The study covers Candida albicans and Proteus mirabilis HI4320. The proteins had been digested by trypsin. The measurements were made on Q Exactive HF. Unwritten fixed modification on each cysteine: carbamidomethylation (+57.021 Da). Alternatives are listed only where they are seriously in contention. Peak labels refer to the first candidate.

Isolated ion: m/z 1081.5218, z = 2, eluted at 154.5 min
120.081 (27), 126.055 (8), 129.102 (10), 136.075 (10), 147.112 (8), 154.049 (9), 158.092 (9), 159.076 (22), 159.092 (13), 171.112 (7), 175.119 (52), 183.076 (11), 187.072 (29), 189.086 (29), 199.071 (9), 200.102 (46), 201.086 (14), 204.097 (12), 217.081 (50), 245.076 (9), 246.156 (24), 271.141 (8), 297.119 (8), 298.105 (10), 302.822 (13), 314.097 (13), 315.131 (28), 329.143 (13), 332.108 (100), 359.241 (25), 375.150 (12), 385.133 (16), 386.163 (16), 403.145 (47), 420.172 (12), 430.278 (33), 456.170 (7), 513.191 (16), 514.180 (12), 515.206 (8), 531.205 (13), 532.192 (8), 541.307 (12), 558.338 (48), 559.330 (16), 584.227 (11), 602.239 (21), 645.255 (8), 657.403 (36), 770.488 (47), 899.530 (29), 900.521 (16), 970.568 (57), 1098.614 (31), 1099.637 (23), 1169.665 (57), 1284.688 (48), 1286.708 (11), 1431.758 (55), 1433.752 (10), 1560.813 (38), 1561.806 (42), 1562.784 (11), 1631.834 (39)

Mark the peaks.
  175.119 y1 +R
  246.156 y2 +A
  359.241 y3 +L
  430.278 y4 +A
  558.338 y5 +Q
  657.403 y6 +V
  770.488 y7 +L
  899.530 y8 +E
  970.568 y9 +A
  1098.614 y10 +Q
  1169.665 y11 +A
  1284.688 y12 +D
  1431.758 y13 +F
  1560.813 y14 +E
  1631.834 y15 +A
  217.081 b2 +SE
  332.108 b3 +D
  403.145 b4 +A
  531.205 b5 +Q
  602.239 b6 +A
  158.092 y1-NH3
  541.307 y5-NH3
  199.071 b2-H2O
  314.097 b3-H2O
  385.133 b4-H2O
  513.191 b5-H2O
  514.180 b5-NH3
  584.227 b6-H2O
  189.086 a2
  375.150 a4
  159.076 internal DA-CO
  183.076 internal AE-H2O
  187.072 internal DA
  200.102 internal AQ
  201.086 internal AE
  245.076 internal ED
  271.141 internal AQA
  315.131 internal DAQ
  329.143 internal QAE
  386.163 internal DAQA
  120.081 Imm-F
  1561.806 y14 iso1

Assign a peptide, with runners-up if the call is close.
SEDAQAEFDAQAELVQALAR
Reliability: 0.99
Runners-up: none close

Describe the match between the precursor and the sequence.
Theoretical m/z 1081.5216; mass error +0.1 ppm.